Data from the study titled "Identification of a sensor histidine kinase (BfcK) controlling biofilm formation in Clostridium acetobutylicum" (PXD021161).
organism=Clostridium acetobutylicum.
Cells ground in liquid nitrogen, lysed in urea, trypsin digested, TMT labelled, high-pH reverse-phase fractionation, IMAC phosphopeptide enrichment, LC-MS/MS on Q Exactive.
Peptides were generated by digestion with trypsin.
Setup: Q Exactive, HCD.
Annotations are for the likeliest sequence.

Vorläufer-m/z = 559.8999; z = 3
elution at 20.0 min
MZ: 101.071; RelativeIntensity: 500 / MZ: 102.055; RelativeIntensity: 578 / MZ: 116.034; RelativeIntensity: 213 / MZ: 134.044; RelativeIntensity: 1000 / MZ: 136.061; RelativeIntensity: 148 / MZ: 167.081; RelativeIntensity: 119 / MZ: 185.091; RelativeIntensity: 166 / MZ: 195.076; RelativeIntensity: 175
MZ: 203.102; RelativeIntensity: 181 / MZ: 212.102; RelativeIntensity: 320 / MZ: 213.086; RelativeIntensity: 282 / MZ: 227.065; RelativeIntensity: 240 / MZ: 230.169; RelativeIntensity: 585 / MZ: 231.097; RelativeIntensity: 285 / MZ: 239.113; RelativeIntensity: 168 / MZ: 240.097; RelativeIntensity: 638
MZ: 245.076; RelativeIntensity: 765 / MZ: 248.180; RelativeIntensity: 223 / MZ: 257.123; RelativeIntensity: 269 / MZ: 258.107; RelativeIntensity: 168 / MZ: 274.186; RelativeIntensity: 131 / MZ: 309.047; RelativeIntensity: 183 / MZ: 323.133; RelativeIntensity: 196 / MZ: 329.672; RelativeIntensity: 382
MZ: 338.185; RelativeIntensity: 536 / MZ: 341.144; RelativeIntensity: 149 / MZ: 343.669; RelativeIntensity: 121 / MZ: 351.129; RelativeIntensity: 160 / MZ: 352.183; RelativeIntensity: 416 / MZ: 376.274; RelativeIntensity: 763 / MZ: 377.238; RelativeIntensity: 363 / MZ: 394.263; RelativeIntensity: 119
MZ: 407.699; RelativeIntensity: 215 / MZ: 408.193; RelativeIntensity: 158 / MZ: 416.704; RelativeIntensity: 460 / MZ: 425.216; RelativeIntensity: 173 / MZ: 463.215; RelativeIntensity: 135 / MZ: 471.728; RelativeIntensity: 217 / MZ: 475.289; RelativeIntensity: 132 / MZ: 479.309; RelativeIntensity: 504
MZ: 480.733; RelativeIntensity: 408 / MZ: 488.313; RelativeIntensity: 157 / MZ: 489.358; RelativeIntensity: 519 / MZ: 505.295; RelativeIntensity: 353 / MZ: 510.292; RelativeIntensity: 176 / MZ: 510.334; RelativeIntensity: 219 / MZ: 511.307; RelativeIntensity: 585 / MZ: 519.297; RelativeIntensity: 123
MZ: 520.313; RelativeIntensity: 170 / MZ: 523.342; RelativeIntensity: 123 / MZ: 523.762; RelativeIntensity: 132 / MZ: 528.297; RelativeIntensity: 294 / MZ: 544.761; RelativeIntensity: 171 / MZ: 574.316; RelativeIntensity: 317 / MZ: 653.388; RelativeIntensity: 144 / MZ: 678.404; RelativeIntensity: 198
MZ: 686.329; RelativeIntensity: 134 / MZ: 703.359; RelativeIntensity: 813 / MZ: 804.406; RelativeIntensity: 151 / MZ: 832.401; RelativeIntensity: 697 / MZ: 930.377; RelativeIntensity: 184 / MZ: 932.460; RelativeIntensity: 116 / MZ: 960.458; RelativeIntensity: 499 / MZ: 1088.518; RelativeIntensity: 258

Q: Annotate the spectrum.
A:
ion	m/z
immonium Q	101.071
immonium E	102.055
y1-H2O	116.034
y1	134.044
intact tag	230.169
y2-H2O	245.076
b1	377.238
b2	505.295
b3-H3PO4	574.316
b4-H3PO4	703.359
b5-H3PO4	832.401
b5	930.377
b6-H3PO4	960.458
b7-H3PO4	1088.518

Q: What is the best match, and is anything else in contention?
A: (+229.16)-FQS(+79.97)EEQQQTED
Match confidence: very high, 99%

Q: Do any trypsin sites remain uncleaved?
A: Missed cleavages: none.

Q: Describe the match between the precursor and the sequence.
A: Theoretical m/z = 559.8996, thus error = +0.5 ppm.

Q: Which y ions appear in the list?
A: y1.